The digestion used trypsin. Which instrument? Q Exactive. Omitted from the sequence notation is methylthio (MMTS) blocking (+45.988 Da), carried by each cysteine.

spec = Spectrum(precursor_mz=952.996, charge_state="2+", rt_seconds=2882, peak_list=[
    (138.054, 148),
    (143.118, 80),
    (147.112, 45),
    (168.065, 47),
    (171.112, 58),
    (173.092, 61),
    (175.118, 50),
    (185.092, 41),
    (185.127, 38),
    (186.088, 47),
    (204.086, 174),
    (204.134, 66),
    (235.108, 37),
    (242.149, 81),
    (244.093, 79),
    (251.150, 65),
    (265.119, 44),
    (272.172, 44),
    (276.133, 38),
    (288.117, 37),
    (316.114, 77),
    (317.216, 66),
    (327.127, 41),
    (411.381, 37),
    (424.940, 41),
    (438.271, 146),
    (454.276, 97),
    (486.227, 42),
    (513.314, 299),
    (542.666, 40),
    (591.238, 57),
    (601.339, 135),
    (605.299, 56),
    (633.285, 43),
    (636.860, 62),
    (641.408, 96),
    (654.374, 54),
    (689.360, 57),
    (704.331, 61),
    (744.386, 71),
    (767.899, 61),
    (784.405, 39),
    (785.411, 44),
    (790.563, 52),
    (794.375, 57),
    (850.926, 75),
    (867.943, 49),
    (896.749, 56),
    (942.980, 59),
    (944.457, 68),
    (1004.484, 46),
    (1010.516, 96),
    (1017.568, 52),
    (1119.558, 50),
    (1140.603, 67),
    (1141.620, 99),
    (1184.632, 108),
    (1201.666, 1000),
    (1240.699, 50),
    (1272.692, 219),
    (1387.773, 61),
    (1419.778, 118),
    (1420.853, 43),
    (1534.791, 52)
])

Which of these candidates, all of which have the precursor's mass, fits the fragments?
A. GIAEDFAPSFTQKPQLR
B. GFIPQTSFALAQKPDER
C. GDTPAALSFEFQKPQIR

Option A. Compare the matched b and y ions: 17 for A, 1 for B and 3 for C.

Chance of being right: 99%
Labelled peaks: 175.12 = y1, 513.31 = y4, 641.41 = y5, 1017.57 = y8, 1201.67 = y10, 601.34 = y10²⁺, 1272.69 = y11, 636.86 = y11²⁺, 1419.78 = y12, 1534.79 = y13, 767.90 = y13²⁺, 867.94 = y15²⁺, 171.11 = b2, 242.15 = b3, 486.23 = b5, 633.29 = b6, 704.33 = b7, 1184.63 = y10-NH3, 143.12 = a2, 185.09 = int. PS, 185.13 = int. IA, 235.11 = int. SF, 316.11 = int. AED, 689.36 = int. PSFTQK